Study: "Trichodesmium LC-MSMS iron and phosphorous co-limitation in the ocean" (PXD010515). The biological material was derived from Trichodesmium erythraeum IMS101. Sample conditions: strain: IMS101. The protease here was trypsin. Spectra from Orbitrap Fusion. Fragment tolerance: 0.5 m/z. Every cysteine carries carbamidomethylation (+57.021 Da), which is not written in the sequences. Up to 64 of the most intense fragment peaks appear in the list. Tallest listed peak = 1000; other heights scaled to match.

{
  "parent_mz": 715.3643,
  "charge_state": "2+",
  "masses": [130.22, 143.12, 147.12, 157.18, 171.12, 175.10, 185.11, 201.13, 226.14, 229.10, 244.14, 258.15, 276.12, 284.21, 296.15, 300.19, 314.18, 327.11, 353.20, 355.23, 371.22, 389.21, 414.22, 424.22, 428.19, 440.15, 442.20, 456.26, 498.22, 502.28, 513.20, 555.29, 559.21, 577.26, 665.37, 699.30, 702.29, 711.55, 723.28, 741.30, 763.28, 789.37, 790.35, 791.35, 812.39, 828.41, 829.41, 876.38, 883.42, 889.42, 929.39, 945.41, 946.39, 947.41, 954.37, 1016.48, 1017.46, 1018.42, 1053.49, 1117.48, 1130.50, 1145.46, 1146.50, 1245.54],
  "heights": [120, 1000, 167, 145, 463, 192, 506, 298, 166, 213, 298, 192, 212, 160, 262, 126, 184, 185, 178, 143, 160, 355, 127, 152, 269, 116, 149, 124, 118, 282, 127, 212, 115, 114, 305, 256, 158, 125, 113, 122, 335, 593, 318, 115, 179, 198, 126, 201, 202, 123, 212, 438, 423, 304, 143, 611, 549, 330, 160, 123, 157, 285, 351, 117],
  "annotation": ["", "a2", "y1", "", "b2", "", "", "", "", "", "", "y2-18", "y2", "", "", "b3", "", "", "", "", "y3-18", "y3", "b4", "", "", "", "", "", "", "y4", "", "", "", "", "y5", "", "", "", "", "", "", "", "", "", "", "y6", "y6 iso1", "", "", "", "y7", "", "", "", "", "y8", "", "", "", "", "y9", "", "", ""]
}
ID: GLENSTYYILEK, probability 99%
Mods: none | Matched intensity: 31% | Backbone bonds with an ion: 10 of 11 | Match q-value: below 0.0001 | Order taken from the database: G1-L2